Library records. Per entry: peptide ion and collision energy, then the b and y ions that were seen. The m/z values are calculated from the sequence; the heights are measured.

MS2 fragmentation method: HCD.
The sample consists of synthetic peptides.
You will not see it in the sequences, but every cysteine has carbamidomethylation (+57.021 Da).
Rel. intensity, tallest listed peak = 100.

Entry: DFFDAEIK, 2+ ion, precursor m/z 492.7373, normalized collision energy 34
147.1128 36 y1
260.1969 53 y2
263.1026 46 b2
389.2395 9 y3
460.2766 47 y4
575.3035 57 y5
722.3719 100 y6

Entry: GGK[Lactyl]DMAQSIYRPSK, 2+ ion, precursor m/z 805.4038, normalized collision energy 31
115.0502 18 b2
147.1128 77 y1
234.1448 19 y2
315.1663 96 b3
331.1976 75 y3
424.1844 3 b8++
430.1932 92 b4
487.2987 44 y4
489.7720 3 y8++
525.2905 6 y9++
561.2337 67 b5
562.2581 2 b10++
590.8108 8 y10++
632.2708 37 b6
640.3086 3 b11++
648.3243 22 y11++
650.3621 76 y5
760.3294 6 b7
776.8931 6 y13++
850.4781 100 y7
960.4455 11 b9
978.5367 70 y8
1049.5739 72 y9
1180.6143 32 y10
1279.6100 12 b11
1295.6412 44 y11

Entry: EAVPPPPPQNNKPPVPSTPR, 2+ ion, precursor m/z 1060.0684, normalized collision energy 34
175.1190 6 y1
201.0870 5 b2
300.1554 6 b3
557.3042 15 y5
716.3888 13 y13++
764.9152 56 y14++
813.4415 100 y15++
850.4781 31 y8
861.9680 74 y16++
910.4943 59 y17++
1431.7703 13 y13
1528.8230 17 y14
1625.8759 24 y15
1722.9286 19 y16

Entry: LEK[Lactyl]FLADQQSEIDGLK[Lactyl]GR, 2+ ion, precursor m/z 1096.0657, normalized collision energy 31
175.1190 20 y1
232.1404 56 y2
243.1339 6 b2
432.2565 40 y3
443.2500 100 b3
545.3406 9 y4
590.3184 40 b4
602.3621 58 y5
703.4025 12 b5
717.3890 38 y6
774.4396 15 b6
795.3883 1 b13++
801.4101 2 y14++
830.4730 17 y7
874.9443 4 y15++
889.4666 8 b7
959.5156 18 y8
975.0024 6 y16++
1009.0098 1 b17++
1017.5251 3 b8
1046.5476 41 y9
1145.5837 4 b9
1174.6062 25 y10
1232.6157 1 b10
1302.6648 20 y11
1361.6583 1 b11
1417.6918 42 y12
1474.7424 1 b12
1488.7289 46 y13
1601.8130 33 y14
1748.8813 10 y15

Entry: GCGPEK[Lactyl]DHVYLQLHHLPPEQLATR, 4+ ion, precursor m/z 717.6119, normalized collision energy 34
175.1190 24 y1
275.0808 15 b3
347.2037 4 y3
407.7245 3 y7++
456.2509 30 y8++
460.2878 3 y4
581.3224 2 y10++
588.3464 8 y5
652.9844 2 b16+++
717.3890 41 y6
770.4232 2 y13++
826.9652 3 y14++
865.1223 5 y21+++
884.1294 19 y22+++
908.4968 4 y15++
911.4945 100 y8
958.0311 4 y16++
1024.5786 13 y9
1026.5605 5 y17++
1084.0740 3 y18++
1161.6375 8 y10

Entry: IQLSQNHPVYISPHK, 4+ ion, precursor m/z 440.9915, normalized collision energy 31
147.1128 68 y1
191.1159 16 y3++
234.6319 10 y4++
242.1499 90 b2
284.1717 33 y2
291.1739 7 y5++
355.2340 7 b3
372.7056 4 y6++
381.2245 61 y3
411.2169 5 b7++
468.2565 42 y4
470.7662 32 y8++
509.2774 18 b9++
539.2957 4 y9++
570.3246 6 b5
581.3406 14 y5
590.8091 5 b10++
596.3171 14 y10++
703.8624 100 y12++
744.4039 41 y6
760.4044 2 y13++
821.4265 1 b7
918.4792 1 b8
940.5251 37 y8
1077.5840 2 y9
1191.6270 1 y10

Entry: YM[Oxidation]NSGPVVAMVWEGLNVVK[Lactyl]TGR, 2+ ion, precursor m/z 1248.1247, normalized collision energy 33
175.1190 27 y1
232.1404 20 y2
333.1881 25 y3
533.3042 48 y4
845.4839 29 y7
1015.5895 58 y9
1144.6321 60 y10
1330.7114 100 y11
1429.7798 37 y12

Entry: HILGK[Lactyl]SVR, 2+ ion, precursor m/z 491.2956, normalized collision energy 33
175.1190 11 y1
251.1503 55 b2
274.1874 1 y2
361.2194 1 y3
364.2343 3 b3
561.3355 2 y4
618.3569 18 y5
731.4410 100 y6
844.5251 38 y7

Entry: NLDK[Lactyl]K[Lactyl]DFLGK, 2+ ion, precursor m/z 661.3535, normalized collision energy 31
147.1128 41 y1
204.1343 100 y2
228.1343 36 b2
317.2183 35 y3
343.1612 4 b3
464.2867 19 y4
543.2773 9 b4
559.7900 1 b8++
579.3137 22 y5
604.3321 3 y9++
779.4298 13 y6
858.4203 1 b6
979.5459 8 y7
1094.5729 20 y8

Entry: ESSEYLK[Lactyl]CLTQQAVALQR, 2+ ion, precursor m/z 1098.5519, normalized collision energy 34
175.1190 100 y1
217.0819 40 b2
303.1775 36 y2
304.1139 16 b3
416.2616 31 y3
433.1565 10 b4
487.2987 97 y4
586.3671 30 y5
657.4042 34 y6
785.4628 30 y7
913.5214 37 y8
1014.5691 66 y9
1127.6531 51 y10

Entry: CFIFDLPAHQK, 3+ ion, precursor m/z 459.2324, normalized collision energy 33
147.1128 12 y1
275.1714 15 y2
290.6637 43 y5++
308.1064 82 b2
347.2057 5 y6++
412.2303 40 y3
421.1904 49 b3
483.2674 32 y4
568.2588 6 b4
580.3202 100 y5
683.2858 9 b5
693.4042 14 y6
808.4312 16 y7
955.4996 13 y8